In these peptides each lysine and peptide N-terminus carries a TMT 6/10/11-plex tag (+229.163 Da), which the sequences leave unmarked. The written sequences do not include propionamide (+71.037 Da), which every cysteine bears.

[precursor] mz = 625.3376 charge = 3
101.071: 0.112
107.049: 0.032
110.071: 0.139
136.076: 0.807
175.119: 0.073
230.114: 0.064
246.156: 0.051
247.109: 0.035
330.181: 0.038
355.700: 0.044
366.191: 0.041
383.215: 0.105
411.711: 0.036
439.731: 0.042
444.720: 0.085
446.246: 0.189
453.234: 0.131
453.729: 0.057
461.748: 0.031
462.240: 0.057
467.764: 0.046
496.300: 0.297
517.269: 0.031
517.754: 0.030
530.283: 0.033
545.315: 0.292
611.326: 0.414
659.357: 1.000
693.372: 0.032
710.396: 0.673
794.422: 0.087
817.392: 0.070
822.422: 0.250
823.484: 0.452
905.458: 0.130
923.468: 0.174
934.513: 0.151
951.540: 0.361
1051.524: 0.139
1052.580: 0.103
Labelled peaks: 659.36 (b4), 136.08 (imm. Y), 710.40 (y6), 823.48 (y7), 611.33 (y5), 951.54 (y8), 496.30 (y4), 545.32 (b3), 822.42 (b5), 446.25 (b2), 923.47 (b6), 934.51 (y8-17), 110.07 (imm. H), 1051.52 (b7), 905.46 (b6-18), 101.07 (imm. Q), 383.22 (y3), 1052.58 (y9), 794.42 (a5), 175.12 (y1), 230.11 (internal TQ), 246.16 (y2), 467.76 (y8-17^2), 355.70 (y6^2), 366.19 (y3-17), 693.37 (y6-17)
Call: TDVNYTQLVDLHAR [firm]
Molecular formula: C79[13C]4H133N22[15N]O26 | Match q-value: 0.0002 | Precursor neutral mass: 1872.991 Da | Order taken from the database: T1-D2

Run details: The specimen is from Mus musculus. Experimental condition: material: brain myelin; mixed conditions: wild type and FA2H knockout at 6, 13 and 17 months. Proteins were digested with trypsin. The instrument in this experiment was LTQ Orbitrap Velos. Fragment peaks have been charge-reduced to 1+ wherever their charge could be determined.